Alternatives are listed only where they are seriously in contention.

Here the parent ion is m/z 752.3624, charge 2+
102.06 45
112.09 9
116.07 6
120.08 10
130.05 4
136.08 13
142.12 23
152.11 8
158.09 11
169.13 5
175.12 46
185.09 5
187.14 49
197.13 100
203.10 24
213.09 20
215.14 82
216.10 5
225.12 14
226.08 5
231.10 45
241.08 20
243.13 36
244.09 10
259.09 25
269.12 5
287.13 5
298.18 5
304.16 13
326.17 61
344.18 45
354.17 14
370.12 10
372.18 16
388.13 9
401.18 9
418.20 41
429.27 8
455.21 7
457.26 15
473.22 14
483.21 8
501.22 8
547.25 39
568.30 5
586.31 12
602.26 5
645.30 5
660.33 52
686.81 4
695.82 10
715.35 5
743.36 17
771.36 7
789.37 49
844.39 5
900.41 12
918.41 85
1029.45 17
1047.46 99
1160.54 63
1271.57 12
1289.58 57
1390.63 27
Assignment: ITELEEELENER - very high, 99%
PTMs: none
Precursor mass error: +0.1 ppm
Backbone bonds with an ion: 11 of 11
Neutral mass: 1502.710 Da
Residues whose order the peaks leave open: none
Peak assignments:
  102.06 immonium E
  112.09 immonium R-NH3
  158.09 y1-NH3
  175.12 y1
  187.14 a2
  197.13 b2-H2O
  203.10 int TE-CO
  213.09 int TE-H2O
  215.14 b2
  216.10 int EN-CO
  225.12 int EL-H2O
  226.08 int EN-H2O
  231.10 int TE
  241.08 int EE-H2O
  243.13 int EL
  244.09 int EN
  259.09 int EE
  287.13 y2-NH3
  304.16 y2
  326.17 b3-H2O
  344.18 b3
  354.17 int ELE-H2O
  370.12 int EEE-H2O
  372.18 int ELE
  388.13 int EEE
  401.18 y3-NH3
  418.20 y3
  429.27 a4
  457.26 b4
  473.22 int TELE
  501.22 int ELEE
  547.25 y4
  568.30 b5-H2O
  586.31 b5
  645.30 y10++
  660.33 y5
  686.81 y11-H2O++
  695.82 y11++
  715.35 b6
  743.36 parent-H2O++
  771.36 y6-H2O
  789.37 y6
  844.39 b7
  900.41 y7-H2O
  918.41 y7
  1029.45 y8-H2O
  1047.46 y8
  1160.54 y9
  1271.57 y10-H2O
  1289.58 y10
  1390.63 y11

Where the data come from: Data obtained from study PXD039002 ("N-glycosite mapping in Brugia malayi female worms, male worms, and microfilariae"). Sample: Brugia malayi. Conditions of this sample: material: whole worms; time: adult male; treatment: PNGase F deglycosylation in 18O water; extract: total tryptic peptides (no enrichment). Protease used: trypsin. MS/MS acquired on Q Exactive.